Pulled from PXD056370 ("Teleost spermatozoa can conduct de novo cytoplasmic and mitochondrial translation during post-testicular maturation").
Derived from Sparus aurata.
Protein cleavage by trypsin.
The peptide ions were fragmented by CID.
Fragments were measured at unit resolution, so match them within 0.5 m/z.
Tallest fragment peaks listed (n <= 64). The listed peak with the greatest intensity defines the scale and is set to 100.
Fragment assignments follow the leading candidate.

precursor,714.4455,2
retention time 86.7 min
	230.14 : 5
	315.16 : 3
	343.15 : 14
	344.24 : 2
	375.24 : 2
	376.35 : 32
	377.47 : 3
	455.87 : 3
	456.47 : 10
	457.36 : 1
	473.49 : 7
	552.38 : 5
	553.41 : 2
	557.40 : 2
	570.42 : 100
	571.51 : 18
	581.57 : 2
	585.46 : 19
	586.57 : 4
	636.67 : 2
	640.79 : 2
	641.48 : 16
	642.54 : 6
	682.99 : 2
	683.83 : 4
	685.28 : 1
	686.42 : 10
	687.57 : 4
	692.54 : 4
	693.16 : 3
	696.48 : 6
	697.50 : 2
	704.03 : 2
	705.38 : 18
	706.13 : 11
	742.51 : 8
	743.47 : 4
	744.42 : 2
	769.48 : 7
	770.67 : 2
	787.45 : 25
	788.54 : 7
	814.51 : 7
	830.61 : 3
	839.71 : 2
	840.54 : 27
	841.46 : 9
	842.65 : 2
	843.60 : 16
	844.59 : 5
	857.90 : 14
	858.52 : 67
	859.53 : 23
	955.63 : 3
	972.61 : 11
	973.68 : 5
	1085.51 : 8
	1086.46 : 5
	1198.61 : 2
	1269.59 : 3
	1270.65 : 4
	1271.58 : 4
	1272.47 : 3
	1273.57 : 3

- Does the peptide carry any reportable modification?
  Yes, modified as follows: a TMT 6/10/11-plex tag on the N-terminus and a TMT 6/10/11-plex tag on K9.

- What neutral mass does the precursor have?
  Using (m/z − 1.00728) × 2, the mass is 1426.876 Da.

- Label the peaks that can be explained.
  376.35 -> y1 +K(tmt) | 473.49 -> y2 +P | 570.42 -> y3 +P | 641.48 -> y4 +A | 742.51 -> y5 +T | 843.60 -> y6 +T | 972.61 -> y7 +E | 1085.51 -> y8 +I | 343.15 -> b1 +(tmt)-L | 456.47 -> b2 +I | 585.46 -> b3 +E | 686.42 -> b4 +T | 787.45 -> b5 +T | 858.52 -> b6 +A | 955.63 -> b7 +P | 552.38 -> y3-H2O | 769.48 -> b5-H2O | 840.54 -> b6-H2O | 315.16 -> a1 | 557.40 -> a3 | 830.61 -> a6 | 705.38 -> prec-H2O(2+) | 377.47 -> y1 isotope | 457.36 -> b2 isotope | 571.51 -> y3 isotope | 586.57 -> b3 isotope | 642.54 -> y4 isotope | 687.57 -> b4 isotope | 743.47 -> y5 isotope | 770.67 -> b5-H2O isotope | 788.54 -> b5 isotope | 841.46 -> b6-H2O isotope | 844.59 -> y6 isotope | 859.53 -> b6 isotope | 973.68 -> y7 isotope | 1086.46 -> y8 isotope

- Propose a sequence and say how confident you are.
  {"(tmt)-LIETTAPPK(tmt)": "almost certain"}

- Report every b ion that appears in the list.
  b1, b2, b3, b4, b5, b6 and b7.

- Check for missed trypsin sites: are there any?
  No missed cleavages.